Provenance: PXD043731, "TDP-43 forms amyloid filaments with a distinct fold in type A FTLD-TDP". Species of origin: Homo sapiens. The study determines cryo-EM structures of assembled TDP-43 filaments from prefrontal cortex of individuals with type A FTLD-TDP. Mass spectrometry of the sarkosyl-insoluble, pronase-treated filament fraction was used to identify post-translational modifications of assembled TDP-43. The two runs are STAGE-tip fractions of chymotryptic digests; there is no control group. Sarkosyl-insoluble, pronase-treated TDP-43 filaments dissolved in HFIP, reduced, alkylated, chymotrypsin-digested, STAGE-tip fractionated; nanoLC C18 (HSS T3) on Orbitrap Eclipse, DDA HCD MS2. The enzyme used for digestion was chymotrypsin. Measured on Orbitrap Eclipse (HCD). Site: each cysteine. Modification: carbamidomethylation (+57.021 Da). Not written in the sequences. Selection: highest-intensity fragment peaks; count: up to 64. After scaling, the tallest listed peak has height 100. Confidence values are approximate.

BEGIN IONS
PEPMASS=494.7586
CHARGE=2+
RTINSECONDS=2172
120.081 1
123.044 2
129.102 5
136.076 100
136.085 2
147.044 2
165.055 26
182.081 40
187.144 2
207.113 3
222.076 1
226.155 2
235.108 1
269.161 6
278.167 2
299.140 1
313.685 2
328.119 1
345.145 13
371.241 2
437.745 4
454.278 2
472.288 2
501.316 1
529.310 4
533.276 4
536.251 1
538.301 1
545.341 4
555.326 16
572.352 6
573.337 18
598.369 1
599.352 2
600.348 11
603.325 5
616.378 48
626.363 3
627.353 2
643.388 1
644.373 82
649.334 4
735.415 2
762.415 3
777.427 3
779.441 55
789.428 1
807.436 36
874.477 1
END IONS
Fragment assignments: 182.081 y1 +Y | 345.145 y2 +Y | 371.241 b3 +RTI | 472.288 b4 +T | 573.337 b5 +T | 644.373 b6 +A | 807.436 b7 +Y | 454.278 b4-H2O | 555.326 b5-H2O | 278.167 b5-H2O²⁺ | 626.363 b6-H2O | 627.353 b6-NH3 | 313.685 b6-H2O²⁺ | 789.428 b7-H2O | 545.341 a5 | 616.378 a6 | 779.441 a7 | 207.113 int(AY-CO) | 235.108 int(AY) | 136.076 immonium Y
Possible sequences:
* RTITTAYY, probability 99%
PTMs: none
Chemical formula: C45H69N11O14
Monoisotopic mass: 987.5025 Da
Matched intensity: 80%
Cleavages seen: 5 of 7
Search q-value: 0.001
Observed mass: 987.503 Da
Residues whose order the peaks leave open: R1-I3